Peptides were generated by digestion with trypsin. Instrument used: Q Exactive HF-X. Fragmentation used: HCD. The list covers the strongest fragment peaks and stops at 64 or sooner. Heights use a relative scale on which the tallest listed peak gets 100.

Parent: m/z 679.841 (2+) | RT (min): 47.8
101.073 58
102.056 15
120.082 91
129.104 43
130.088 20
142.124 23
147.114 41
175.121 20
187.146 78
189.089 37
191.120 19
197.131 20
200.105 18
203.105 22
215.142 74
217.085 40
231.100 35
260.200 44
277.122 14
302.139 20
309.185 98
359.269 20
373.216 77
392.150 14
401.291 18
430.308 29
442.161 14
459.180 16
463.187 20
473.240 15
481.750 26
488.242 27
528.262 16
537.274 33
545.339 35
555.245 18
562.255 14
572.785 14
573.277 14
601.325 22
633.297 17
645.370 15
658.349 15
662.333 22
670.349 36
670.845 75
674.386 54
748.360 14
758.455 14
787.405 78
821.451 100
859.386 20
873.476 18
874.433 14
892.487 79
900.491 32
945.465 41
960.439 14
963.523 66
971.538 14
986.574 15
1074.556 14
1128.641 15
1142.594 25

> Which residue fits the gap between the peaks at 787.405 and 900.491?
The spacing comes out at 113.086. That corresponds to leucine or isoleucine (L/I), residue mass 113.084.

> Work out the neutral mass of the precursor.
With 1.00728 as the proton mass, (m/z − 1.00728) × 2 = 1357.667 Da.

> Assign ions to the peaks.
E immonium	102.056
y1-H2O	129.104
y1-NH3	130.088
y1	147.114
a2	189.089
b2	217.085
y3	373.216
b5-NH3	442.161
y4	488.242
b6-NH3	555.245
y5	601.325
y6	787.405
y7	900.491
y8	971.538
y10	1142.594

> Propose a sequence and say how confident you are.
SEGNAIWLDPEK - 99%

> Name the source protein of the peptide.
Tyrosine--tRNA ligase (tyrS, A0AB35FZJ7, Leuconostoc gelidum), residues 230 to 241; the same sequence is also encoded elsewhere (other genes: 1).

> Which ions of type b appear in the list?
b2.

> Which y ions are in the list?
y1, y3, y4, y5, y6, y7, y8 and y10.